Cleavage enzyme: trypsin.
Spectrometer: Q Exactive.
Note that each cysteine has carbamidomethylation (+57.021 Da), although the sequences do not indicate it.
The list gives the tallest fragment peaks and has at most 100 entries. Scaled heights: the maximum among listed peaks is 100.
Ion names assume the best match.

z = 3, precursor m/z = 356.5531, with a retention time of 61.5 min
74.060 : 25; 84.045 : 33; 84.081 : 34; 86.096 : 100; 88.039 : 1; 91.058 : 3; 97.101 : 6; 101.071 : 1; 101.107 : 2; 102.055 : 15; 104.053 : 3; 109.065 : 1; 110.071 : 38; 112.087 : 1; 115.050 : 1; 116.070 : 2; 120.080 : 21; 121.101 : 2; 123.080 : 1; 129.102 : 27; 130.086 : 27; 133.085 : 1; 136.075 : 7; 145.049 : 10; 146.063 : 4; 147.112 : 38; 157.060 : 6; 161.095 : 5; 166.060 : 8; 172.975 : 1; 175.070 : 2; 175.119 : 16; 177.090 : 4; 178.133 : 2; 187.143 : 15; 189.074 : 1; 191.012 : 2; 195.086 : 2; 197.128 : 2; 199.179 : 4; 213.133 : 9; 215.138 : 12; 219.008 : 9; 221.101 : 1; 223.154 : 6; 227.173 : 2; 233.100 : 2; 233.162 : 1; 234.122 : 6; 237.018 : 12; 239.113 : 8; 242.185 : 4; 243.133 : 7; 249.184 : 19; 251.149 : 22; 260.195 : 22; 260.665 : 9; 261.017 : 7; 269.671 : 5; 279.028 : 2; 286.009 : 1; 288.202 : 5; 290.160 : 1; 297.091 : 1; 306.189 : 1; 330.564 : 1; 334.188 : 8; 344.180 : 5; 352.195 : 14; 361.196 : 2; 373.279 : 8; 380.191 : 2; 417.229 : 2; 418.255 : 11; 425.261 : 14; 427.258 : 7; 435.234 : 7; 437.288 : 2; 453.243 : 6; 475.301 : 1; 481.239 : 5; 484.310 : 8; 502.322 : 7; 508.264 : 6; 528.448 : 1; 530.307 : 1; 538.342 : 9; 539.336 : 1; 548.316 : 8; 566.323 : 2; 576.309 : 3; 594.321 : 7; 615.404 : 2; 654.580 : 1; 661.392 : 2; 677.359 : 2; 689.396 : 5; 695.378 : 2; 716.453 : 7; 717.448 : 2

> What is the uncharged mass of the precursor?
The expression (m/z − 1.00728) × 3 evaluates to 1066.637 Da.

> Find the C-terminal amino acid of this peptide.
Lysine [K].

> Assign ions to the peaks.
| m/z | ion |
|---|---|
| 147.112 | y1 |
| 74.060 | y1^2 |
| 260.195 | y2 |
| 373.279 | y3 |
| 187.143 | y3^2 |
| 502.322 | y4 |
| 615.404 | y5 |
| 716.453 | y6 |
| 427.258 | y7^2 |
| 215.138 | b2 |
| 352.195 | b3 |
| 453.243 | b4 |
| 566.323 | b5 |
| 129.102 | y1-H2O |
| 130.086 | y1-NH3 |
| 242.185 | y2-H2O |
| 484.310 | y4-H2O |
| 418.255 | y7-H2O^2 |
| 197.128 | b2-H2O |
| 334.188 | b3-H2O |
| 435.234 | b4-H2O |
| 548.316 | b5-H2O |
| 677.359 | b6-H2O |
| 199.179 | internal IL-CO |
| 221.101 | internal HT-H2O |
| 223.154 | internal LH-CO |
| 227.173 | internal IL |
| 239.113 | internal HT |
| 243.133 | internal LE |
| 251.149 | internal LH |
| 344.180 | internal TLE |
| 481.239 | internal HTLE |
| 84.045 | E-H2O immonium |
| 84.081 | K-NH3 immonium |
| 86.096 | L/I immonium |
| 101.107 | K immonium |
| 102.055 | E immonium |
| 110.071 | H immonium |

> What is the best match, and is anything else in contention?
TLHTLEILK
Confidence: 99%

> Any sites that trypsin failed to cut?
No site was missed.

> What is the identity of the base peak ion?
At m/z 86.096: L/I immonium, corresponding to the immonium ion of leucine or isoleucine.